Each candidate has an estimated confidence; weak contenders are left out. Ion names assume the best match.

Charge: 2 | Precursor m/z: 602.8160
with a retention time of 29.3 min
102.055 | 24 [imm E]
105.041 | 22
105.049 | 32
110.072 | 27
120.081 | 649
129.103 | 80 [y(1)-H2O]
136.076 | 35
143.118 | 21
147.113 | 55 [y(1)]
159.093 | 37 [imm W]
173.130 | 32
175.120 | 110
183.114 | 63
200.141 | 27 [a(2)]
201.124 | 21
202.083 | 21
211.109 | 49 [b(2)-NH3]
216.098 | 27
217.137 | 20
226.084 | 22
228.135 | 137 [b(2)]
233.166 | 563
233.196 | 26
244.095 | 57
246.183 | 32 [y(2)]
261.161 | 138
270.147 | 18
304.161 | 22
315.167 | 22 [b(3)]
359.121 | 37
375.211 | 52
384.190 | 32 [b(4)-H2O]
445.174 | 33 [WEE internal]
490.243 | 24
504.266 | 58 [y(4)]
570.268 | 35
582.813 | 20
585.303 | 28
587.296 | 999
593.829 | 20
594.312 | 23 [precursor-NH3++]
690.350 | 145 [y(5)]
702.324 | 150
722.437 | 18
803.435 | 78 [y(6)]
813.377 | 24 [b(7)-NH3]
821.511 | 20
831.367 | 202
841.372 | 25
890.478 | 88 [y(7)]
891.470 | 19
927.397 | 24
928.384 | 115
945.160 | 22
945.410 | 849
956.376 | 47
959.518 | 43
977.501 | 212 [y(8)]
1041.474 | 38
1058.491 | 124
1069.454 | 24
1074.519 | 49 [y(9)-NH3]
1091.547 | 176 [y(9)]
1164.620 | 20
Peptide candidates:
- INSSLWEEVK	99%
Calculated mass: 1203.6136 Da
Matched intensity: 22%
Bond coverage: 8 of 9
Protein: Maltodextrin phosphorylase (SAMN02745219_00188, A0A1M6AL29)
Protein positions: 42-51
Neutral mass: 1203.617 Da
Likely interfering peptide: FLNEDPWER (2+), giving 175.120: y(1); 261.161: b(2); 304.161: y(2); 490.243: y(3); 587.296: y(4); 702.324: y(5); 831.367: y(6); 945.410: y(7); 1058.491: y(8)

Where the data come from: The specimen is from Desulfofundulus sp. TPOSR. Protein cleavage by trypsin. Tandem mass spectra were obtained on Orbitrap Exploris 480 by means of HCD fragmentation.